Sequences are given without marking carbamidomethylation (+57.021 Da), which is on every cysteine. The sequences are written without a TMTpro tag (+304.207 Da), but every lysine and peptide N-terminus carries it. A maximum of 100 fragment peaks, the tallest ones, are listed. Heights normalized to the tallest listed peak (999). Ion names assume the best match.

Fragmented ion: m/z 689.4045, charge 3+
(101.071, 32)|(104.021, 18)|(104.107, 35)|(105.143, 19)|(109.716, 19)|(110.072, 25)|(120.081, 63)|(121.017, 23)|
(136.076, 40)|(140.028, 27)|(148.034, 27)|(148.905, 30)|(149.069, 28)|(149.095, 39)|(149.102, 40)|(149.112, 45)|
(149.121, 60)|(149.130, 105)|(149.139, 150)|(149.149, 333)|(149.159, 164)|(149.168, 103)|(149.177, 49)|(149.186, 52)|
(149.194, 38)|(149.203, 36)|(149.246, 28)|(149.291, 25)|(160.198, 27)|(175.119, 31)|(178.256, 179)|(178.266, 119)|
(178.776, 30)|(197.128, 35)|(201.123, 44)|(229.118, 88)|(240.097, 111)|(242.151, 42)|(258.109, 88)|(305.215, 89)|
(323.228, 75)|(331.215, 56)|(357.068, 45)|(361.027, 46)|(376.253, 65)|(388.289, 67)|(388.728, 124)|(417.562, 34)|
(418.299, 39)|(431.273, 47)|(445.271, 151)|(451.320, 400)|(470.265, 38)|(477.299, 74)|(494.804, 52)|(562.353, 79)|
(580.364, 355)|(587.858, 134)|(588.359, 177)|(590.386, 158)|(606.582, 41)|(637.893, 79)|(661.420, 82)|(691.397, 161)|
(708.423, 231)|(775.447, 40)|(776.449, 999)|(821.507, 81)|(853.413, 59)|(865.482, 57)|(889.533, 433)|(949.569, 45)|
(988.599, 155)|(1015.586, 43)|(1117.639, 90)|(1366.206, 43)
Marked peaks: y1 +K (451.320), y2 +E (580.364), y3 +Q (708.423), y4 +L (821.507), y5 +Q (949.569), b1 +A (376.253), b2 +T (477.299), b3 +L (590.386), b4 +A (661.420), b5 +D (776.449), b6 +I (889.533), b7 +V (988.599), b8 +E (1117.639), y2-H2O (562.353), y3-NH3 (691.397), int DI-CO (201.123), int DI (229.118), int EQ-H2O (240.097), int QL (242.151), int EQ (258.109), int IVEQ (470.265), imm Q (101.071), tag ion (305.215)
Ranked matches:
  ATLADIVEQLQEK	0.99
Formula: C79[13C]14H158N18[15N]4O29; Monoisotopic mass: 2065.1916 Da; Matched intensity: 53%; Backbone bonds with an ion: 12 of 12; Taxon: Mus musculus; Neutral mass: 2065.192 Da; Stretches of unproven order: none

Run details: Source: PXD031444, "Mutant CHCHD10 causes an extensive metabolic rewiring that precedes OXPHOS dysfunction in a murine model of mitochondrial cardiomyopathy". Source organism: Mus musculus. Conditions of this sample: material: heart. Protease for the digest: trypsin. Mass spectrometer Orbitrap Fusion Lumos, fragmentation HCD.